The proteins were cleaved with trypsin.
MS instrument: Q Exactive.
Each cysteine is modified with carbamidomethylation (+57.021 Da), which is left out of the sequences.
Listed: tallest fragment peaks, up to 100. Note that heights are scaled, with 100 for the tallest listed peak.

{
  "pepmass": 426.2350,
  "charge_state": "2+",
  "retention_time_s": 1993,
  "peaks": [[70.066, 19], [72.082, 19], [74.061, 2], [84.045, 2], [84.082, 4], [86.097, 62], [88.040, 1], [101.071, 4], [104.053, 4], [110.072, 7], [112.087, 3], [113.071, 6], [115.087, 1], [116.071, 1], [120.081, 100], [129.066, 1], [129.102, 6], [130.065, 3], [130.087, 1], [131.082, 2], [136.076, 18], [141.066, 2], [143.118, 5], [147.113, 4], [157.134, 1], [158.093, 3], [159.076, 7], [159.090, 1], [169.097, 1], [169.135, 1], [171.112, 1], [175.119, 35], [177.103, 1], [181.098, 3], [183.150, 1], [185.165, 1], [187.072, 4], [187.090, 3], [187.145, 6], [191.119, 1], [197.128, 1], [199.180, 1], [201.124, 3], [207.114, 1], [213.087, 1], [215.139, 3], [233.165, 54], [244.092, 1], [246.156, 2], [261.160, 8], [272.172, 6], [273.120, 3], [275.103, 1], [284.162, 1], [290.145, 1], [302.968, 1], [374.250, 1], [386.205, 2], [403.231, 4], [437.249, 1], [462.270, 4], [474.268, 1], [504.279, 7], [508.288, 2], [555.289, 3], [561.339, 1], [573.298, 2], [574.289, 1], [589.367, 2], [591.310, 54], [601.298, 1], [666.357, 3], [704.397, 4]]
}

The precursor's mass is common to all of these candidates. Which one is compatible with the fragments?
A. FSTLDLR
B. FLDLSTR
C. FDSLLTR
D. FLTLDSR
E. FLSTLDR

Result: E, FLSTLDR. In terms of matched b and y ions, the counts are 3 for A, 4 for B, 3 for C, 4 for D and 7 for E.

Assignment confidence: 99%
Identified fragments:
* 74.061 = Imm-T
* 86.097 = Imm-L/I
* 88.040 = Imm-D
* 112.087 = Imm-R-17
* 120.081 = Imm-F
* 158.093 = y(1)-17
* 175.119 = y(1)
* 187.145 = int TL-28
* 197.128 = int TL-18
* 201.124 = int LS
* 215.139 = int TL
* 233.165 = a(2)
* 261.160 = b(2)
* 273.120 = y(2)-17
* 290.145 = y(2)
* 386.205 = y(3)-17
* 403.231 = y(3)
* 504.279 = y(4)
* 573.298 = y(5)-18
* 574.289 = y(5)-17
* 591.310 = y(5)
* 704.397 = y(6)